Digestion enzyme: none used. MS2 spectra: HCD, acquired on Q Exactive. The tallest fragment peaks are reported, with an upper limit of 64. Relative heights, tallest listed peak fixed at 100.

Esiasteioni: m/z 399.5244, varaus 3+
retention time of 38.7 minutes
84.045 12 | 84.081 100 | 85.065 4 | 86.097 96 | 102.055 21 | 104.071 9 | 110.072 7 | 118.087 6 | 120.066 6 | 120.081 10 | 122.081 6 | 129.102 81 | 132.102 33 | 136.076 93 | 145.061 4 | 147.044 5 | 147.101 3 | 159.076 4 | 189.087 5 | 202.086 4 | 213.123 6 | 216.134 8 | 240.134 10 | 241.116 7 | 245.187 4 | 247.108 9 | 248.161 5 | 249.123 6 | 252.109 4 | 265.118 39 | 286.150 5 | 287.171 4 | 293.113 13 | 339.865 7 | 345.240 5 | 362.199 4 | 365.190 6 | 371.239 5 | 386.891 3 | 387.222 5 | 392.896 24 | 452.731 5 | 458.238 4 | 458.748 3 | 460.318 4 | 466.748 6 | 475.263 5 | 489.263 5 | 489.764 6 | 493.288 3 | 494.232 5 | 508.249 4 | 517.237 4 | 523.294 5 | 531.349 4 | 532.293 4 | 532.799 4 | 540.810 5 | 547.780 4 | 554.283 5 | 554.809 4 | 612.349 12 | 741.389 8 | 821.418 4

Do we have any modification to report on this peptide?
No modifications to list.

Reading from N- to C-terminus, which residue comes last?
T (threonine).

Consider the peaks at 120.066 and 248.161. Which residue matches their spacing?
Gap of 128.095 observed, consistent with residue mass 128.095 for lysine (K).

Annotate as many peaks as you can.
84.05 = immonium E-H2O, 84.08 = immonium K-NH3, 86.10 = immonium L/I, 102.06 = y(1)-H2O, 110.07 = immonium H, 120.07 = y(1), 136.08 = immonium Y, 248.16 = y(2), 252.11 = int. GGH, 265.12 = a(2), 293.11 = b(2), 452.73 = y(8)++, 508.25 = y(9)-H2O++, 612.35 = y(6), 741.39 = y(7)

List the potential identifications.
YEYEGGHIKT
Certainty: 99%

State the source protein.
M-phase inducer phosphatase 2 (CDC25B, P30305), residues 444 to 453.

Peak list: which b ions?
b2.